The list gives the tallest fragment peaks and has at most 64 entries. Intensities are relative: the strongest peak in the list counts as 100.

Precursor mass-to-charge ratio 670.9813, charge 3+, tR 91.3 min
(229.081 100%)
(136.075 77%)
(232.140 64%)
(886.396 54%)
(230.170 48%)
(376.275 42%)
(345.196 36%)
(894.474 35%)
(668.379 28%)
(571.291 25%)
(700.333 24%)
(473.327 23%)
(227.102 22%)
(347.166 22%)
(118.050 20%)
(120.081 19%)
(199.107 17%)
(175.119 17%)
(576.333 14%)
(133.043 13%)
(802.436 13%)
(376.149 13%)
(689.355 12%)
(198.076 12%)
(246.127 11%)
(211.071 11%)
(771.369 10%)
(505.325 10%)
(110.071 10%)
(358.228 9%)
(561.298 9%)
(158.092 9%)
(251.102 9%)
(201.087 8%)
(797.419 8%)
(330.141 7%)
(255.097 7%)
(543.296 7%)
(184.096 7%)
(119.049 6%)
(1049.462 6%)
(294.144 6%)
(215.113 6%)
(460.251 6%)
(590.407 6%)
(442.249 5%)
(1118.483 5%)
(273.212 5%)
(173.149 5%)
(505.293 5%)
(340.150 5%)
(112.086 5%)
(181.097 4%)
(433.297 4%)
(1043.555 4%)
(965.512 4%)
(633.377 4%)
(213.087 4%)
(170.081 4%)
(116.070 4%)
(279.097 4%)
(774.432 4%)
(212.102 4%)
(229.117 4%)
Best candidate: [TMT6plex]-DPEEADYC[Carbamidomethyl]IQTLDGR
Assignment confidence: confident
Modifications: a TMT 6/10/11-plex tag on the N-terminus and carbamidomethylation on C8; Chemical formula: C81[13C]4H132N21[15N]O32S; Monoisotopic mass: 2009.9203 Da; Bonds covered: 14 of 14; Source protein: 17S U2 SnRNP complex component HTATSF1 (HTATSF1, O43719); Species: Homo sapiens; Residues the ladder does not order: none
Identified fragments:
112.086: imm(R-NH3)
133.043: imm(C(cam))
136.075: imm(Y)
158.092: y1-NH3
175.119: y1
199.107: int. PE-CO
201.087: int. EA
215.113: y2-NH3
227.102: int. PE
229.117: int. LD
230.170: cleaved tag
232.140: y2
251.102: int. DY-CO
279.097: int. DY
330.141: y3-NH3
345.196: b1
347.166: y3
442.249: b2
460.251: y4
543.296: a3
561.298: y5
571.291: b3
689.355: y6
700.333: b4
771.369: b5
802.436: y7
886.396: b6
1049.462: b7

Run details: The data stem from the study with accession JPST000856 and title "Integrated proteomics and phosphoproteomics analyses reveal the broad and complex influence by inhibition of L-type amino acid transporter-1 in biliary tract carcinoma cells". In terms of species, the sample is from Homo sapiens. Sample conditions: strain: KKU-055; material: biliary tract cancer cells; extract: whole proteome. The protease used was trypsin. The instrument was Q Exactive.